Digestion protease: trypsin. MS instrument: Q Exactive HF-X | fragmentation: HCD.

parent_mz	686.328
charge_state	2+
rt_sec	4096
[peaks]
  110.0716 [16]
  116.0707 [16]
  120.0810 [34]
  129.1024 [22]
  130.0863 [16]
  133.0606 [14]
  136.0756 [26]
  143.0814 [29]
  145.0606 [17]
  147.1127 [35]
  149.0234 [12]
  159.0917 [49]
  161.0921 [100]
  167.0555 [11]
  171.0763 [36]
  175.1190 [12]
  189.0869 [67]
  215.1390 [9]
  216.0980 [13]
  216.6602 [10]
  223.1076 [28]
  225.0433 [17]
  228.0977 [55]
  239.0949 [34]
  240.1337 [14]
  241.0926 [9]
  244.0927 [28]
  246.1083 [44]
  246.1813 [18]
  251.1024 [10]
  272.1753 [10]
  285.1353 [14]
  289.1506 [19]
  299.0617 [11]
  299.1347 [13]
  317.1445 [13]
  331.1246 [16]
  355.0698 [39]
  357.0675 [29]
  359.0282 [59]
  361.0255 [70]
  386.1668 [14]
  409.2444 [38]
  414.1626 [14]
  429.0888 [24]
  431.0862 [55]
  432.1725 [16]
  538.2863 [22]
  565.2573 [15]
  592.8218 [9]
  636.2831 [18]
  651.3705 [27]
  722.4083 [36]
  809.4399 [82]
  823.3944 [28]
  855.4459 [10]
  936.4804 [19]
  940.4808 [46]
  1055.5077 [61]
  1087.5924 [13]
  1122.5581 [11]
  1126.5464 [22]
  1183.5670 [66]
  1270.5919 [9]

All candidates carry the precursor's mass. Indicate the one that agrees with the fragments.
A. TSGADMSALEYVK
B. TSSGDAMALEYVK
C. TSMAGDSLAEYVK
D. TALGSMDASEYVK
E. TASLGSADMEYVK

Result: A, TSGADMSALEYVK.

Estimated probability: 99%
Peak annotations: 129.1024 is y(1)-H2O, 130.0863 is y(1)-NH3, 136.0756 is Y immonium, 145.0606 is SG internal, 147.1127 is y(1), 161.0921 is a(2), 171.0763 is b(2)-H2O, 189.0869 is b(2), 216.0980 is SGA internal, 228.0977 is b(3)-H2O, 244.0927 is GAD internal, 246.1083 is b(3), 246.1813 is y(2), 289.1506 is a(4), 299.1347 is b(4)-H2O, 317.1445 is b(4), 331.1246 is SGAD internal, 409.2444 is y(3), 414.1626 is b(5)-H2O, 432.1725 is b(5), 538.2863 is y(4), 651.3705 is y(5), 722.4083 is y(6), 809.4399 is y(7), 940.4808 is y(8), 1055.5077 is y(9), 1126.5464 is y(10), 1183.5670 is y(11), 1270.5919 is y(12)